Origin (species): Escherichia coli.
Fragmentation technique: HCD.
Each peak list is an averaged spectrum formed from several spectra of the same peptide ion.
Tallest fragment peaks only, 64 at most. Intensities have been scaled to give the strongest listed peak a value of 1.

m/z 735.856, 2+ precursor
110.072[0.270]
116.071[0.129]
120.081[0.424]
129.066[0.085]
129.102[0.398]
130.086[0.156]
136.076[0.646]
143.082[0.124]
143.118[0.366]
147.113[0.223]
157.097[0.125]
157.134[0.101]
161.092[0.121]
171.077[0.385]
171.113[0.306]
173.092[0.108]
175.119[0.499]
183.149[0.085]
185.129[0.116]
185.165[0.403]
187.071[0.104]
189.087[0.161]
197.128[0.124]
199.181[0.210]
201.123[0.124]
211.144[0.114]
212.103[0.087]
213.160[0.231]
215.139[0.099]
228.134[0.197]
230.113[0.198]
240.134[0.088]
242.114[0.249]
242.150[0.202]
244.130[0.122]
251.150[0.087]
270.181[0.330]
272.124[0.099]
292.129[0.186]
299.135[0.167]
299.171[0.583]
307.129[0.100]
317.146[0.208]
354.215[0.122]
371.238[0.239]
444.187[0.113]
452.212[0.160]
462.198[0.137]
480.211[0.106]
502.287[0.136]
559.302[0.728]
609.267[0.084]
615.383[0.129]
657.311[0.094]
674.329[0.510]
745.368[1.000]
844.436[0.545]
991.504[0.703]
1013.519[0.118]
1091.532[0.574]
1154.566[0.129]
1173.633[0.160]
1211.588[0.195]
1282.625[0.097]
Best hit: STAGYFVAN(deam)GMPVR (99%)
Elemental formula: C65H99N17O20S
Bond coverage: 10 of 13
Protein match: Oxygen-dependent choline dehydrogenase (betA, P17444)
Organism: Escherichia coli
Assigned peaks:
y(1): 175.119
y(3): 371.238
y(5): 559.302
y(6): 674.329
y(7): 745.368
y(8): 844.436
y(9): 991.504
y(10): 1154.566
y(11): 1211.588
y(12): 1282.625
b(2): 189.087
b(4): 317.146
b(5): 480.211
y(3)-NH3: 354.215
b(2)-H2O: 171.077
b(3)-H2O: 242.114
b(4)-H2O: 299.135
b(5)-H2O: 462.198
b(6)-H2O: 609.267
a(2): 161.092
a(5): 452.212
int. AG: 129.066
int. VA-CO: 143.118
int. VA: 171.113
int. TA: 173.092
int. AN(deam): 187.071
int. PV: 197.128
int. TAG-H2O: 212.103
int. TAG: 230.113
int. AGY: 292.129
immonium F: 120.081
immonium Y: 136.076